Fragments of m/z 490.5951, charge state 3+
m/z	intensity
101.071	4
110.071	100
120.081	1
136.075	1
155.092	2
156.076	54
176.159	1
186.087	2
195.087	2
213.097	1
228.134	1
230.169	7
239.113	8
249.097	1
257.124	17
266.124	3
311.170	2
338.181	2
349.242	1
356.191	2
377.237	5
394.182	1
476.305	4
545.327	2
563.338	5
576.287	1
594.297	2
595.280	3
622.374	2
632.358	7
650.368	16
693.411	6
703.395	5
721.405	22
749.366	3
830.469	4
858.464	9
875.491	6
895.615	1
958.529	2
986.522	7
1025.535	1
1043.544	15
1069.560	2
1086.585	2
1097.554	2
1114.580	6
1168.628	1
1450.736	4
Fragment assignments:
156.076  y1 +H
257.124  y2 +T
356.191  y3 +V
749.366  y7
377.237  b1 +(+229.16)-F
476.305  b2 +V
563.338  b3 +S
650.368  b4 +S
721.405  b5 +A
858.464  b6 +H
986.522  b7 +Q
1043.544  b8 +G
1114.580  b9 +A
239.113  y2-H2O
338.181  y3-H2O
594.297  y6-H2O
595.280  y6-NH3
545.327  b3-H2O
632.358  b4-H2O
703.395  b5-H2O
1025.535  b8-H2O
1097.554  b9-NH3
349.242  a1
622.374  a4
693.411  a5
830.469  a6
958.529  a7
1086.585  a9
186.087  int QG
228.134  int GAV
266.124  int HQ
394.182  int AHQG
101.071  Imm-Q
110.071  Imm-H
120.081  Imm-F
230.169  intact tag
Rank 1: (+229.16)-FVSSAHQGAVTH
How sure: 99%
Bond coverage: 11 of 11
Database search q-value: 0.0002
Source protein: dihydroxy-acid dehydratase (NEMVEDRAFT_v1g239399, A7RMM9)
Residues: 546-557
Taxon: Nematostella vectensis
Observed mass: 1468.763 Da

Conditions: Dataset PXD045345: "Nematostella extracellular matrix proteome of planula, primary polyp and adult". The sample comes from Nematostella vectensis. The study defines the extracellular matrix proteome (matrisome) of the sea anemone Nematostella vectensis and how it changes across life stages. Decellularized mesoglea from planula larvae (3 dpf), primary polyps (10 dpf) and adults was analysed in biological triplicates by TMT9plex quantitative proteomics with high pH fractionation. The sample: material: decellularized mesoglea (extracellular matrix). Digestion enzyme: trypsin. Instrument: Q Exactive.